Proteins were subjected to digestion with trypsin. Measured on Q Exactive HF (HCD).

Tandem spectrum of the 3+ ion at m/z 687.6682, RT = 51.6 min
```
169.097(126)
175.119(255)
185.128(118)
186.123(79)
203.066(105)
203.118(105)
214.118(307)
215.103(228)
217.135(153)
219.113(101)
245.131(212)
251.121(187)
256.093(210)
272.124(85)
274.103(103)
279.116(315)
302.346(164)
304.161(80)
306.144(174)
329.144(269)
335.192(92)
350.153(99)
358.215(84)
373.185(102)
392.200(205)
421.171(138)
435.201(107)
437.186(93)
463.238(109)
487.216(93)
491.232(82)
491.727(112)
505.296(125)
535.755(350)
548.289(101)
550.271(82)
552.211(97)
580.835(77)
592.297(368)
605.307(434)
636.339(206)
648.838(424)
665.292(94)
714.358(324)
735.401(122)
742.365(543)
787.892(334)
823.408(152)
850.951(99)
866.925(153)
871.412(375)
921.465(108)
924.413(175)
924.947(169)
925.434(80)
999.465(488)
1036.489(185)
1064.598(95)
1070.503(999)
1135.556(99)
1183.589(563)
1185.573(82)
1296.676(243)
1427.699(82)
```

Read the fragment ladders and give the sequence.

Precursor m/z 687.6682, charge 3+, neutral mass 2059.983 Da.

Stepping through the y ions from the C-terminus, beginning from water plus a proton (19.018):
y1 175.119: +156.101 = R
y2 304.161: +129.042 = E
y3 435.201: +131.040 = M
y4 548.289: +113.088 = L/I
y5 605.307: +57.018 = G
y6 742.365: +137.058 = H
y7 871.412: +129.047 = E
y8 999.465: +128.053 = Q
y9 1070.503: +71.038 = A
y10 1183.589: +113.086 = L/I
y11 1296.676: +113.087 = L/I
y12 1427.699: +131.023 = M
The last y ion falls 633.29 short of MH+, which corresponds to a stretch that the mass alone does not identify

b ladder (N-terminus first), start = proton (1.007):
b(n) 214.118: +213.111 = a mass that would fit G + R, or N + V
b(n) 329.144: +115.026 = D
b(n) 487.216: +158.072 = a mass that would fit A + S, or G + T

Joining the ladders at b 487.216 and y 1427.699: 147.08 = F

Putting the steps together: [gap 213.111]D[gap 158.072]FMLLAQEHGLMER. This is not a full sequence. Mass does not tell L from I, so L stands for either.

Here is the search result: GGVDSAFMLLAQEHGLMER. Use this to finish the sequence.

Gap 213.111 -> GGV (213.111)
Gap 158.072 -> SA (158.069)
Peptide mass: 2059.982 Da (calculated).

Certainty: 0.99
Interpreted peaks: 1070.503: y9, 1183.589: y10, 742.365: y6, 999.465: y8, 605.307: y5, 648.838: y11 2+, 871.412: y7, 592.297: y10 2+, 535.755: y9 2+, 787.892: y13 2+, 714.358: y12 2+, 279.116: int FM, 214.118: b3, 329.144: b4, 175.119: y1, 1296.676: y11, 215.103: int VD, 245.131: int ML, 256.093: int DSA-H2O, 392.200: int FML, 251.121: int FM-CO, 306.144: int SAF, 217.135: int ML-CO, 866.925: y15 2+, 823.408: y14 2+, 421.171: int DSAF, 185.128: int LA, 491.727: y8-NH3 2+, 463.238: int AFML, 435.201: y3, 203.066: int DS, 274.103: int DSA, 219.113: int AF, 548.289: y4, 350.153: int AFM, 437.186: int SAFM, 487.216: b6, 272.124: int GVD, 358.215: int MLL, 1427.699: y12, 491.232: y8-H2O 2+, 304.161: y2, 186.123: a3
Apparently also in the isolation window: LKVLTPFQVDDAVMAVTSK/3 at m/z 688.05, with 335.192: y3, 505.296: y5, 636.339: y6, 735.401: y7, 921.465: y9